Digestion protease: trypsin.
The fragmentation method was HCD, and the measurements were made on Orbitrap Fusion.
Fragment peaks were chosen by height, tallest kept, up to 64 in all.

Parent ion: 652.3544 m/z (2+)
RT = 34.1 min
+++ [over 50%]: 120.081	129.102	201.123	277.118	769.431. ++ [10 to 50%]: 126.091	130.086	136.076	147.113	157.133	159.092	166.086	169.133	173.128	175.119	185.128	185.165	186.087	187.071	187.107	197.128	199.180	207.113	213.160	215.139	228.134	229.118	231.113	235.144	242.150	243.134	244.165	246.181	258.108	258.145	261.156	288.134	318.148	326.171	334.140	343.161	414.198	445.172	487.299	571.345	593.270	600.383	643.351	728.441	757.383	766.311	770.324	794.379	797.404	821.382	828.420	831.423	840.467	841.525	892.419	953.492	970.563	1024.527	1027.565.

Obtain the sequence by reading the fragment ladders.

A neutral mass of 1302.694 Da follows from the precursor at m/z 652.3544 with charge 2+.

y ladder, read from the C-terminal end, beginning with water plus a proton (19.018):
y1 147.113: +128.095 = K
y2 244.165: +97.052 = P
y4 487.299: +243.134 = a gap that fits D + K, or R + S (order open)
y5 600.383: +113.084 = L/I
y6 728.441: +128.058 = Q
y7 841.525: +113.084 = L/I
y8 970.563: +129.038 = E
Step from the final y ion to the whole peptide (MH+): 333.14 = a gap that fits F + W (order open)

Reading the b ions from the N-terminus, with a proton (1.007) as the start:
b ion 187.071: +186.064 = a gap that fits W, or A + D, or E + G (order open)
b ion 334.140: +147.069 = F

Putting the steps together: [gap 186.064]FELQL[gap 243.134]PK. This is not a full sequence. L stands for leucine or isoleucine, which have the same mass.

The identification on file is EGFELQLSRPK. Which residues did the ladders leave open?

EG weighs 186.064, for the gap of 186.064.
SR weighs 243.133, for the gap of 243.134.
The peptide's calculated mass is 1302.693 Da.

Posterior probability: 99%
Peak labels:
| m/z | ion |
|---|---|
| 147.11 | y1+ +K |
| 244.17 | y2+ +P |
| 487.30 | y4+ +SR |
| 600.38 | y5+ +L |
| 728.44 | y6+ +Q |
| 841.53 | y7+ +L |
| 970.56 | y8+ +E |
| 187.07 | b2+ +EG |
| 334.14 | b3+ +F |
| 129.10 | y1-H2O+ |
| 130.09 | y1-NH3+ |
| 445.17 | b4-H2O+ |
| 643.35 | precursor-H2O++ |
| 120.08 | imm(F) |